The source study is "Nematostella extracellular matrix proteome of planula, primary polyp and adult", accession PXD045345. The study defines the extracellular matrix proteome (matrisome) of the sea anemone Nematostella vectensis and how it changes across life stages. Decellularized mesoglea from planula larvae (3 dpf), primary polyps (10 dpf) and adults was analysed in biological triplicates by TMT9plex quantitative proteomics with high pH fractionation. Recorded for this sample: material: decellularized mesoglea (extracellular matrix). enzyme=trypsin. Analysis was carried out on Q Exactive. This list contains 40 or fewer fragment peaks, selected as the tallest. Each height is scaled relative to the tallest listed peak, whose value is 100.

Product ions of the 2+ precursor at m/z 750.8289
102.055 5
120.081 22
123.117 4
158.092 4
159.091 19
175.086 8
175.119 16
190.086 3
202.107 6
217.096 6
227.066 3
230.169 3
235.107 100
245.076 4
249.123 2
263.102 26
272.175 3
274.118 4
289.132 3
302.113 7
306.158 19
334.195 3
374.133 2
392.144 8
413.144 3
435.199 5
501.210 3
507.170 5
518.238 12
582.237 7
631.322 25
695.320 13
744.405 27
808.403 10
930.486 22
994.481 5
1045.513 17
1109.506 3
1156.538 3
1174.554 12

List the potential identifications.
DFEDWLLM[Oxidation]EMR
Match confidence: very high

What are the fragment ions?
a(2) = 235.11 | y(6)-CH4SO = 744.41 | b(2) = 263.10 | y(5)-CH4SO = 631.32 | y(7)-CH4SO = 930.49 | immonium F = 120.08 | immonium W = 159.09 | y(2) = 306.16 | y(8)-CH4SO = 1045.51 | y(1) = 175.12 | y(5) = 695.32 | y(4)-CH4SO = 518.24 | y(9)-CH4SO = 1174.55 | y(6) = 808.40 | b(3) = 392.14 | internal-DW = 302.11 | y(4) = 582.24 | y(3) = 435.20 | b(4) = 507.17 | immonium E = 102.06 | y(7) = 994.48 | internal-ED = 245.08 | internal-DW-CO = 274.12 | y(1)-NH3 = 158.09 | y(2)-NH3 = 289.13 | y(8) = 1109.51 | internal-ED-H2O = 227.07 | b(3)-H2O = 374.13

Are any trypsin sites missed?
No.